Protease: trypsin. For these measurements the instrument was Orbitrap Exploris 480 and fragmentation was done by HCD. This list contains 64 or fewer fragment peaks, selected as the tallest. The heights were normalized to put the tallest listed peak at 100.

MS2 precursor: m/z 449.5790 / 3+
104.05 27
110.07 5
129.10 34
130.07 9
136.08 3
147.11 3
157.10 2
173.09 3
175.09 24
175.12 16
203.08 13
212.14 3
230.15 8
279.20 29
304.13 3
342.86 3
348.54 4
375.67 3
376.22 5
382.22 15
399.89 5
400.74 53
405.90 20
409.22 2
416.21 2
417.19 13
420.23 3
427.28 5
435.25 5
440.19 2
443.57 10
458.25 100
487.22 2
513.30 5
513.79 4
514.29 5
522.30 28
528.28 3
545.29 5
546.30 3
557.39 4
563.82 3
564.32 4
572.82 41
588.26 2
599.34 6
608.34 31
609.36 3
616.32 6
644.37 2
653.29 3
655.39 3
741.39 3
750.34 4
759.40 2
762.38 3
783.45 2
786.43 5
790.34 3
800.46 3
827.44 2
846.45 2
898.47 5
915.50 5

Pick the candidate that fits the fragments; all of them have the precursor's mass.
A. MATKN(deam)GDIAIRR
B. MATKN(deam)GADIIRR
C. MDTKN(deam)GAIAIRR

B, namely MATKN(deam)GADIIRR.

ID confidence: 0.99
Peak labels: 458.25 y8++; 400.74 y7++; 572.82 y10++; 608.34 y11++; 279.20 y4++; 522.30 y9++; 104.05 imm M; 175.09 a2; 405.90 y11+++; 175.12 y1; 382.22 y10+++; 203.08 b2; 443.57 precursor-H2O+++; 230.15 internal-TK; 599.34 y11-H2O++; 898.47 y8-NH3; 427.28 y3-NH3; 915.50 y8; 514.29 y9-NH3++ iso1; 513.30 y9-H2O++; 557.39 y4; 348.54 y9+++; 564.32 y10-NH3++; 513.79 y9-NH3++; 212.14 internal-TK-H2O; 790.34 b8; 173.09 internal-AT; 563.82 y10-H2O++; 304.13 b3; 655.39 y5-NH3; 416.21 internal-ATKN(deam); 783.45 y7-NH3